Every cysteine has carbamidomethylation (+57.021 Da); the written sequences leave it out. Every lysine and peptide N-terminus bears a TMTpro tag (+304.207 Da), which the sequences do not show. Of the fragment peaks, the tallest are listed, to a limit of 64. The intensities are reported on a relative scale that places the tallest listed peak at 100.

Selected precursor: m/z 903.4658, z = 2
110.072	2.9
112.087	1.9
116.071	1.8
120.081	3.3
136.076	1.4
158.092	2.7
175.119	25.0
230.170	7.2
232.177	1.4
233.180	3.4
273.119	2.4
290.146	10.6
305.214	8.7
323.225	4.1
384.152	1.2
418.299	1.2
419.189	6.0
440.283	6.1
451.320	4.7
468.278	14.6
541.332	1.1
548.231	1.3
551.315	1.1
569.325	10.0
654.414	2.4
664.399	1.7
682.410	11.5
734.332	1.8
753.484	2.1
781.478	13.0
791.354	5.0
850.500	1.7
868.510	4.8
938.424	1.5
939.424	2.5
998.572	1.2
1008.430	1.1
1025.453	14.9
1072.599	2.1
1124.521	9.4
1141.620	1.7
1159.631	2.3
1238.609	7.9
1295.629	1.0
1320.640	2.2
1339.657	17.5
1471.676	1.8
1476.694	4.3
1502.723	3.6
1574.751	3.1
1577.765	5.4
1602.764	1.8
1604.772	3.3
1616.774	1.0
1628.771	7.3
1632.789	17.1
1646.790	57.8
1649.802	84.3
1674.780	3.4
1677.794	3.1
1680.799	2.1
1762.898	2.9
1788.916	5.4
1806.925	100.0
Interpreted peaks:
* 112.087 = imm R-NH3
* 120.081 = imm F
* 136.076 = imm Y
* 158.092 = y1-NH3
* 175.119 = y1
* 273.119 = y2-NH3
* 290.146 = y2
* 305.214 = cleaved tag
* 419.189 = y3
* 440.283 = a1
* 468.278 = b1
* 541.332 = a2
* 548.231 = y4
* 551.315 = b2-H2O
* 569.325 = b2
* 654.414 = a3
* 664.399 = b3-H2O
* 682.410 = b3
* 734.332 = y6
* 753.484 = a4
* 781.478 = b4
* 791.354 = y7
* 850.500 = b5-H2O
* 868.510 = b5
* 938.424 = y8
* 1008.430 = y9-NH3
* 1025.453 = y9
* 1072.599 = b7
* 1124.521 = y10
* 1141.620 = b8-H2O
* 1159.631 = b8
* 1320.640 = y12-H2O
Top hit: YTLVSFGSVEEDR - very strong, 99%
PTMs: only the fixed ones; Chemical formula: C74[13C]7H125N17[15N]2O27; Calculated monoisotopic mass: 1804.9168 Da; Cleavages seen: 12 of 12; Source protein: Synaptopodin 2-like protein (SYNPO2L, A0A9F2WL63); Position in protein: 268-280; Order not fixed by the main ion series: none

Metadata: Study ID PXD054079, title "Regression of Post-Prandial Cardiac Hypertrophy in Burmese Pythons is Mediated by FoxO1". This sample is of Python bivittatus origin. The protein sample was treated with trypsin for digestion. The measurements were made on Q Exactive HF-X. Charge deconvolution was applied to those fragments whose charge was readable.